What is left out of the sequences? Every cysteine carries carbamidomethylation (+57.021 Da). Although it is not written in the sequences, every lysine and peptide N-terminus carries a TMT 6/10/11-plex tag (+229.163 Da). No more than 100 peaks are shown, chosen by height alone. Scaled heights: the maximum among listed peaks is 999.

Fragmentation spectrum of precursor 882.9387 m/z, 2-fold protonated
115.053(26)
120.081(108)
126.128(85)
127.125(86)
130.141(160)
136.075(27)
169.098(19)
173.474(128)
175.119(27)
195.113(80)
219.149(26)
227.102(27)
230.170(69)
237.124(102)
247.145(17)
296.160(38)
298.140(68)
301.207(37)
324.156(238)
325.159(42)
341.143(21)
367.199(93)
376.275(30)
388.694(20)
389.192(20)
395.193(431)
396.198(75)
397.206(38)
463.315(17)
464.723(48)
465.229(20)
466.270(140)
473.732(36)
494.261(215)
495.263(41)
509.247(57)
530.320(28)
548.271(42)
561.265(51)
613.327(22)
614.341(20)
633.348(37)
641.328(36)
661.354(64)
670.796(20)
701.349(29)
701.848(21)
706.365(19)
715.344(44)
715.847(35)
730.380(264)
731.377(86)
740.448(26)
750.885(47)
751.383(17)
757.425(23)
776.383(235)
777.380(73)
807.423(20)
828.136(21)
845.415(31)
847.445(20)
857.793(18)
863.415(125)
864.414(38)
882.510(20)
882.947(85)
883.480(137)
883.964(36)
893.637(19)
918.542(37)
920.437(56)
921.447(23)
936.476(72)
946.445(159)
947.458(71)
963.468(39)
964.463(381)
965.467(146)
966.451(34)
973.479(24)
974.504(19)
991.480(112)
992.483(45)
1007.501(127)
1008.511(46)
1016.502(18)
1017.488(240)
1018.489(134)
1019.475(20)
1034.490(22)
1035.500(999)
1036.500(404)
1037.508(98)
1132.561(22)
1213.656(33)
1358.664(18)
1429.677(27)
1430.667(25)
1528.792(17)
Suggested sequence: ASCIDSTAPPEAVFA
Chance of being right: 0.99
Modifications: only the fixed ones
Chemical formula: C74[13C]4H122N17[15N]O26S
Mass error: +1.4 ppm
Share of listed intensity explained: 73%
Cleavages seen: 11 of 14
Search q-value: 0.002
Protein: rRNA 2'-O-methyltransferase fibrillarin (CHLRE_02g077300v5, A8IA86)
Species: Chlamydomonas reinhardtii
Neutral mass: 1763.863 Da
Peptide ends: one end was not made by the enzyme
Annotated peaks: 1035.500 = b8; 395.193 = int APPE; 1036.500 = b8 M+1; 964.463 = b7; 730.380 = y7; 1017.488 = b8-H2O; 324.156 = int PPE; 776.383 = b5; 494.261 = int PPEAV; 130.141 = reporter; 946.445 = b7-H2O; 965.467 = b7 M+1; 1018.489 = b8-H2O M+1; 1007.501 = a8; 863.415 = b6; 120.081 = immonium F; 237.124 = y2; 1037.508 = b8 M+2; 367.199 = int TAPP; 731.377 = y7 M+1; 127.125 = reporter; 126.128 = reporter; 195.113 = int PP; 396.198 = int APPE M+1; 777.380 = b5 M+1; 230.170 = whole tag; 298.140 = int PEA; 661.354 = b4; 1008.511 = a8 M+1; 325.159 = int PPE M+1; 548.271 = b3; 495.263 = int PPEAV M+1; 864.414 = b6 M+1; 397.206 = int PEAV; 301.207 = b1; 641.328 = int PPEAVF; 845.415 = b6-H2O; 227.102 = int PE; 1429.677 = b12; 219.149 = int VF-CO; 1132.561 = b9; 169.098 = int AP; 1358.664 = b11; 247.145 = int VF

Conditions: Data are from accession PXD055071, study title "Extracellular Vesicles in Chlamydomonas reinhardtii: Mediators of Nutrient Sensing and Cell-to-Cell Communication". Sample source (organism): Chlamydomonas reinhardtii. Sample conditions: material: extracellular vesicles from culture medium. Proteins were subjected to digestion with trypsin. Fragmentation: HCD; instrument: Orbitrap Fusion.